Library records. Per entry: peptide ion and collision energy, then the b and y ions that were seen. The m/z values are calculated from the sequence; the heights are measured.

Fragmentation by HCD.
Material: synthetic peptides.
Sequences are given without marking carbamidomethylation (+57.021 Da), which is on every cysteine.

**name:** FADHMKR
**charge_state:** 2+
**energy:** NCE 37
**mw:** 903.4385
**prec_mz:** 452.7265
175.119 814 <y1> / 219.113 198 <b2> / 286.160 913 <y4^2> / 303.214 337 <y2> / 334.140 19 <b3> / 343.674 295 <y5^2>
379.192 273 <y6^2> / 434.254 841 <y3> / 471.199 72 <b4> / 571.313 999 <y4> / 686.340 560 <y5> / 757.377 326 <y6>

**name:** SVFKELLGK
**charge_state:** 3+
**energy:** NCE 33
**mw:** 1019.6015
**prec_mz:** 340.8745
147.113 156 <y1> / 159.113 999 <y3^2> / 187.108 116 <b2> / 204.134 397 <y2> / 317.218 175 <y3> / 344.224 38 <y6^2>
417.758 33 <y7^2> / 430.302 95 <y4> / 559.345 186 <y5> / 591.314 34 <b5> / 687.440 116 <y6>

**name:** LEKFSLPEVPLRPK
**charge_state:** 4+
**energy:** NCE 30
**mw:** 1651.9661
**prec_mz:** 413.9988
147.113 10 <y1> / 243.134 51 <b2> / 244.166 34 <y2> / 303.168 9 <b5^2> / 305.705 307 <y5^2> / 312.527 328 <y8^3>
350.222 12 <y9^3> / 355.240 37 <y6^2> / 359.710 9 <b6^2> / 371.229 22 <b3> / 400.267 39 <y3> / 408.237 4 <b7^2>
419.761 11 <y7^2> / 468.287 253 <y8^2> / 513.351 79 <y4> / 518.297 23 <b4> / 605.329 135 <b5> / 610.404 999 <y5>
709.472 249 <y6> / 718.413 33 <b6> / 838.515 128 <y7> / 935.567 8 <y8> / 944.509 8 <b8>

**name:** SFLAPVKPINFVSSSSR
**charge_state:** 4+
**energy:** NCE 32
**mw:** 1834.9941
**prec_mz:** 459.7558
175.119 72 <y1> / 235.108 346 <b2> / 262.151 13 <y2> / 348.192 310 <b3> / 419.229 108 <b4> / 420.753 10 <b8^2>
436.215 73 <y4> / 473.265 37 <y13^3> / 516.282 12 <b5> / 523.247 999 <y5> / 534.316 15 <b10^2> / 547.285 23 <y10^2>
607.850 13 <b11^2> / 611.333 36 <y11^2> / 615.350 15 <b6> / 622.315 108 <y6> / 660.867 11 <y12^2> / 709.394 51 <y13^2>
769.384 27 <y7> / 883.427 13 <y8> / 953.582 32 <b9> / 1067.625 132 <b10> / 1093.564 65 <y10>

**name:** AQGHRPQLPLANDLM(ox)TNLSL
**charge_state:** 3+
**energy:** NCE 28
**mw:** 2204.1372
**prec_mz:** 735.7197
110.071 514 <imm H> / 132.102 184 <y1> / 200.103 182 <b2> / 219.134 540 <y2> / 388.202 164 <b7^2> / 394.183 31 <b4>
444.744 263 <b8^2> / 549.812 136 <b10^2> / 550.284 283 <b5> / 585.331 166 <b11^2> / 642.352 341 <b12^2> / 699.865 999 <b13^2>
756.408 711 <b14^2> / 775.396 133 <b7> / 807.428 70 <y7> / 829.925 417 <b15^2> / 880.449 176 <b16^2> / 888.480 415 <b8>
906.488 62 <y16^2> / 937.471 541 <b17^2> / 975.017 163 <y17^2> / 994.013 185 <b18^2> / 1036.498 91 <y9>

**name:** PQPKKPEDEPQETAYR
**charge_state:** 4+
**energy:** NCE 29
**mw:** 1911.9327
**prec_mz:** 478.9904
175.119 718 <y1> / 226.119 794 <b2> / 226.143 45 <b6^3> / 255.637 120 <y4^2> / 338.182 431 <y2> / 350.514 52 <b9^3>
382.865 239 <b10^3> / 409.219 656 <y3> / 425.551 139 <b11^3> / 460.745 59 <b8^2> / 510.267 999 <y4> / 525.267 675 <b9^2>
573.793 153 <b10^2> / 637.822 389 <b11^2> / 639.310 743 <y5> / 702.344 126 <b12^2> / 1049.526 131 <b9>

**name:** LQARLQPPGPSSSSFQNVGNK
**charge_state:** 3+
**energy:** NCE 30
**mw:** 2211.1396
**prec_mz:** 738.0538
147.113 49 <y1> / 242.150 57 <b2> / 261.156 37 <y2> / 318.177 150 <y3> / 355.719 104 <b6^2> / 404.245 94 <b7^2>
417.246 56 <y4> / 447.227 8 <y8^2> / 452.772 47 <b8^2> / 469.288 75 <b4> / 481.283 66 <b9^2> / 529.809 12 <b10^2>
531.289 68 <y5> / 573.325 21 <b11^2> / 582.372 57 <b5> / 626.302 97 <y12^2> / 654.813 15 <y13^2> / 659.347 55 <y6>
660.357 28 <b13^2> / 703.339 77 <y14^2> / 710.431 999 <b6> / 751.865 665 <y15^2> / 777.407 9 <b15^2> / 806.416 58 <y7>
893.448 87 <y8> / 898.458 13 <b17^2> / 947.992 16 <b18^2> / 961.558 192 <b9> / 980.480 89 <y9> / 986.006 52 <y19^2>
1050.035 13 <y20^2> / 1067.512 73 <y10> / 1154.544 46 <y11> / 1232.675 12 <b12> / 1251.596 49 <y12> / 1308.618 63 <y13>
1405.671 67 <y14> / 1502.723 17 <y15>

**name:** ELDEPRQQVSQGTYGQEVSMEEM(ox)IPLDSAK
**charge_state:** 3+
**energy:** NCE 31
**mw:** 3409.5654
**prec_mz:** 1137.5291
305.182 64 <y3> / 420.209 93 <y4> / 630.346 999 <y6> / 734.855 31 <b13^2> / 743.430 108 <y7> / 890.465 44 <y8>
973.448 51 <b17^2> / 996.474 84 <b8> / 1095.543 157 <b9> / 1182.575 75 <b10> / 1279.591 70 <y11> / 1310.634 81 <b11>
1366.623 143 <y12> / 1367.655 93 <b12> / 1465.691 58 <y13> / 1631.766 52 <b14>

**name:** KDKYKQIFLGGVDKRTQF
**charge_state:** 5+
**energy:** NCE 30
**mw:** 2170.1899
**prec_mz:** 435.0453
166.086 139 <y1> / 244.129 44 <b2> / 294.145 7 <y2> / 332.195 17 <b5^2> / 340.198 55 <y5^2> / 351.203 7 <b8^3>
372.224 19 <b3> / 396.224 57 <b6^2> / 397.711 66 <y6^2> / 447.246 77 <y7^2> / 452.766 131 <b7^2> / 475.756 166 <y8^2>
504.267 999 <y9^2> / 526.300 262 <b8^2> / 535.287 20 <b4> / 551.294 59 <y4> / 560.809 341 <y10^2> / 634.343 15 <y11^2>
679.389 125 <y5> / 791.441 20 <b6> / 794.416 151 <y6> / 893.484 11 <y7> / 904.525 12 <b7> / 950.505 9 <y8>
1007.527 19 <y9>

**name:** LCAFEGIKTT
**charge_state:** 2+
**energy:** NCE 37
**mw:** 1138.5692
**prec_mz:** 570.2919
120.066 148 <y1> / 221.113 232 <y2> / 274.122 999 <b2> / 345.159 387 <b3> / 349.208 958 <y3> / 462.292 63 <y4>
519.314 235 <y5> / 648.356 168 <y6> / 678.292 94 <b6> / 795.425 213 <y7> / 866.462 260 <y8> / 1026.492 117 <y9>